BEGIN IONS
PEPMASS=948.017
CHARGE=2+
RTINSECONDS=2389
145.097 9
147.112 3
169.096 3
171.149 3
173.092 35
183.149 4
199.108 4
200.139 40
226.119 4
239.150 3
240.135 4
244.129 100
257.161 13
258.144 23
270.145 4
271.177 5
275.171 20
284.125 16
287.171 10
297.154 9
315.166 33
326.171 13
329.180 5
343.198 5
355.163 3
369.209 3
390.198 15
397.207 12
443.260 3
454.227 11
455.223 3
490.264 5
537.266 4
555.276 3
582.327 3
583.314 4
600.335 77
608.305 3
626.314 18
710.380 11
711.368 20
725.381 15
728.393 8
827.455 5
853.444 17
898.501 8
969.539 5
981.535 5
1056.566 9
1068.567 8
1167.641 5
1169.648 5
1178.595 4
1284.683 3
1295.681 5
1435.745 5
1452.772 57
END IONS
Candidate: TAAAKPADIVAAVQ(deam)PLSDR (more likely than not, 80%)
Annotation:
ion	m/z
b3	244.129
y14	1452.772
internal AK	200.139
b2	173.092
b4	315.166
internal PAD	284.125
internal VQ(deam)P	326.171
internal PADI	397.207
a4	287.171
b4-H2O	297.154
y10	1056.566
a2	145.097
y14-NH3	1435.745
y11	1169.648
y4	490.264
internal AAK	271.177
b3-H2O	226.119
y12	1284.683
internal PA	169.096
b5	443.260

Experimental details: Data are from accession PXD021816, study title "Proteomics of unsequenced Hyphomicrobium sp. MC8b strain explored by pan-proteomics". Species sampled: Hyphomicrobium sp. MC8b. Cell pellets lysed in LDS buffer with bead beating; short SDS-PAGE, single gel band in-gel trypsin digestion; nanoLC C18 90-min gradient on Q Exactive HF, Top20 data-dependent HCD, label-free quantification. Recorded for this sample: strain: MC8b; material: cells; medium: mineral minimal medium; time: exponential phase; genome: PRJEB40967. The enzyme used for digestion was trypsin. Instrument of acquisition: Q Exactive HF.